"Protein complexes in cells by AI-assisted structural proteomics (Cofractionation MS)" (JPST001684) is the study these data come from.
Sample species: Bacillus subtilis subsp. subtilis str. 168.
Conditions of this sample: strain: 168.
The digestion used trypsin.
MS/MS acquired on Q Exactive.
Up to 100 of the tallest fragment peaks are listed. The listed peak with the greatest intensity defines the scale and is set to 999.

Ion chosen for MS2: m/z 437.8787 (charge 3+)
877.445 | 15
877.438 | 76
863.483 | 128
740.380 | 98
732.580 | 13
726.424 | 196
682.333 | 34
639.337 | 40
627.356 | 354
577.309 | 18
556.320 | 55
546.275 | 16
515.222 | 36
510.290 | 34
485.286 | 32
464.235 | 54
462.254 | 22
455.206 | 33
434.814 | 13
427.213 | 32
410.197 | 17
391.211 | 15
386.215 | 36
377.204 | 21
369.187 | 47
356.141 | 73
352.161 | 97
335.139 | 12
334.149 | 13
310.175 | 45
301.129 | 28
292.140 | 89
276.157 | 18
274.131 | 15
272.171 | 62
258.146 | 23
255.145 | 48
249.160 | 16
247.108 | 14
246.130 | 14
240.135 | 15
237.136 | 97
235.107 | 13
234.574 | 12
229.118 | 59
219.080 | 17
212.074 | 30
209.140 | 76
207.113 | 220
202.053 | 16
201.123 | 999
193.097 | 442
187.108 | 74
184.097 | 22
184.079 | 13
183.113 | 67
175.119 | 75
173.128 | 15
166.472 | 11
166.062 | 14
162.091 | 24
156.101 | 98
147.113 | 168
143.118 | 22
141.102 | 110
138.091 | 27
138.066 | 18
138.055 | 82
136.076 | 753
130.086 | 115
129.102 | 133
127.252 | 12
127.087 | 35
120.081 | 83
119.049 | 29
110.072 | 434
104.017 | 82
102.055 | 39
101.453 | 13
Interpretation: GYDVHYISTEK
Estimated confidence: secure
Formula: C59H86N14O20; Precursor mass error: -0.0 ppm; Backbone bonds with an ion: 8 of 10; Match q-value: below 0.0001; Precursor neutral mass: 1310.614 Da; Residues whose order the peaks leave open: G1-Y2, D3-V4
Interpreted peaks: immonium E (102.055) | immonium H (110.072) | y1-H2O (129.102) | y1-NH3 (130.086) | immonium Y (136.076) | y1 (147.113) | a2 (193.097) | y2-H2O (258.146) | y2 (276.157) | int(DVH) (352.161) | y3 (377.204) | y4 (464.235) | int(YDVH) (515.222) | y9 2+ (546.275) | y5 (577.309) | y6 (740.380) | y7 (877.438)